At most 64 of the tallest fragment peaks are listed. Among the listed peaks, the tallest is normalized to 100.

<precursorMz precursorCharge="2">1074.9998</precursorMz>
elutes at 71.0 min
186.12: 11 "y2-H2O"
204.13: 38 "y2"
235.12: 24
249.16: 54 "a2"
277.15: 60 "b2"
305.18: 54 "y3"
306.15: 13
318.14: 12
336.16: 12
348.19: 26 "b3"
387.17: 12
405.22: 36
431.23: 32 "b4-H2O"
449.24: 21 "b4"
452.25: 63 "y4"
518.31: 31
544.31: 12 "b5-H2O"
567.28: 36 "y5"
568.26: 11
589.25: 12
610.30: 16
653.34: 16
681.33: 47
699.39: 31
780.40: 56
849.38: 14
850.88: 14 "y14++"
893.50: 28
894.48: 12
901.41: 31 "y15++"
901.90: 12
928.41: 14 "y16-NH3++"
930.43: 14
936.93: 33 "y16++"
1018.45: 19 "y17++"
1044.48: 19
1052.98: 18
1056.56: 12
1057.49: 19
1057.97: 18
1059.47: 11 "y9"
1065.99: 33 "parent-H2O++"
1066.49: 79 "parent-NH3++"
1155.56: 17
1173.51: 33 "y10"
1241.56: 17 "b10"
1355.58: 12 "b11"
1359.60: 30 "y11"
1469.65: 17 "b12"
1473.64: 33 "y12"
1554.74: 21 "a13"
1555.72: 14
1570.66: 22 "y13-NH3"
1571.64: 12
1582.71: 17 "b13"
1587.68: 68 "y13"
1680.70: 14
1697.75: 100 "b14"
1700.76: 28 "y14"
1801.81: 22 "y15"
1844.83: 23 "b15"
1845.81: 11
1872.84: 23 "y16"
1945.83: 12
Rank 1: LYATLNNWNENNLDFTGK plus a sodium ion in place of a proton (+21.982 Da), site not determined, probability 0.90
Protein: Putative lipoprotein (PBR_1964, D8DWD4)
Protein positions: 247-264
Species: Segatella baroniae

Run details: The sample was taken from Segatella baroniae B14. The sample: strain: B14; material: cells; medium: M2-B. Proteins were subjected to digestion with trypsin. Acquired on Q Exactive HF with HCD.